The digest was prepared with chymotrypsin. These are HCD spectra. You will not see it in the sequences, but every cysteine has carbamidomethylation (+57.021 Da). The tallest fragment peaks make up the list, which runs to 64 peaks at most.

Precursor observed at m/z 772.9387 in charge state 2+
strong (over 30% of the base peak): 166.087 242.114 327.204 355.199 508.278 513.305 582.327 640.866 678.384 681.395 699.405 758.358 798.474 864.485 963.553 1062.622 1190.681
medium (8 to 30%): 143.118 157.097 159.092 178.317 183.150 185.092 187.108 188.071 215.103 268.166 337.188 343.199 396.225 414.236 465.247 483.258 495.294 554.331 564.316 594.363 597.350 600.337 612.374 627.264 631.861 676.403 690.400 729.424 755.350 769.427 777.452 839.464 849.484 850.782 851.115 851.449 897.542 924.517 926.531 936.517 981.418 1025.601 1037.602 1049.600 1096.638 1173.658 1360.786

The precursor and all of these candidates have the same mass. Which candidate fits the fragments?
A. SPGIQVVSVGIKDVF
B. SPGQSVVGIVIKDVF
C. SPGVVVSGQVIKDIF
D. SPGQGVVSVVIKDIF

The answer is A, SPGIQVVSVGIKDVF.

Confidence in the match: 99%
Fragment assignments: 640.87 b13^2, 327.20 a4, 242.11 b3, 864.49 y8, 1190.68 y11, 508.28 y4, 681.40 b7, 963.55 y9, 582.33 b6, 355.20 b4, 166.09 y1, 678.38 y6, 1062.62 y10, 483.26 b5, 396.23 internal-PGIQ, 185.09 b2, 690.40 b14^2, 343.20 internal-KDV, 1173.66 y11-NH3, 157.10 a2, 495.29 internal-PGIQV, 1037.60 b11, 554.33 a6, 594.36 internal-PGIQVV, 924.52 b10, 729.42 y14^2, 414.24 internal-QVVS, 777.45 y7, 1360.79 y13, 465.25 b5-H2O, 849.48 b9-H2O, 268.17 internal-PGI, 564.32 b6-H2O, 187.11 internal-VS, 215.10 internal-DV, 337.19 b4-H2O, 631.86 b13-H2O^2